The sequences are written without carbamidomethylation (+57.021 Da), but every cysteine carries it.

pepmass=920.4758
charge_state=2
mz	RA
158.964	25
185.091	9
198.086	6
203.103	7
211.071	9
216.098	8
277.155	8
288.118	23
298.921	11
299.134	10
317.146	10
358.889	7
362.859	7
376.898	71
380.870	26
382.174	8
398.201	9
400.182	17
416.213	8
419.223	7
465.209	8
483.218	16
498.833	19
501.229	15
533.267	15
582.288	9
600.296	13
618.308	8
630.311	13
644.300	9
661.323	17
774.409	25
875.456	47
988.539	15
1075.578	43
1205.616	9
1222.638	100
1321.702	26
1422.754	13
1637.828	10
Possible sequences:
1. TTSGATVFSITLQNTGNK (confidence 0.99)
Formula: C78H130N22O29; Calculated monoisotopic mass: 1838.9374 Da; Mass error: -0.2 ppm; Intensity explained: 59%; Bond coverage: 11 of 17; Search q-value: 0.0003; Organism: Nitrososphaera viennensis; Observed mass: 1838.937 Da
Ions assigned:
185.09 b2-H2O
198.09 int(NT-H2O)
203.10 b2
216.10 int(NT)
317.15 int(TSGA)
400.18 b5-H2O
419.22 y4
501.23 b6-H2O
533.27 y5
600.30 b7-H2O
618.31 b7
644.30 y6-NH3
661.32 y6
774.41 y7
875.46 y8
988.54 y9
1075.58 y10
1205.62 y11-NH3
1222.64 y11
1321.70 y12
1422.75 y13

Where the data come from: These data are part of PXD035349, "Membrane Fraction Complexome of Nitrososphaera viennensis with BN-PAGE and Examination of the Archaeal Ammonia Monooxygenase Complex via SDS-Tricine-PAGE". The specimen is from Nitrososphaera viennensis EN76. The sample: strain: EN76; material: membrane fraction; medium: freshwater medium with ammonium chloride and pyruvate; setting: continuous bioreactor culture; extract: n-dodecyl-beta-D-maltoside solubilised membrane proteins, gel bands. enzyme=trypsin. Recorded on Q Exactive HF. These are deconvoluted peaks, so an ion of higher charge, the precursor included, can appear at its 1+ m/z.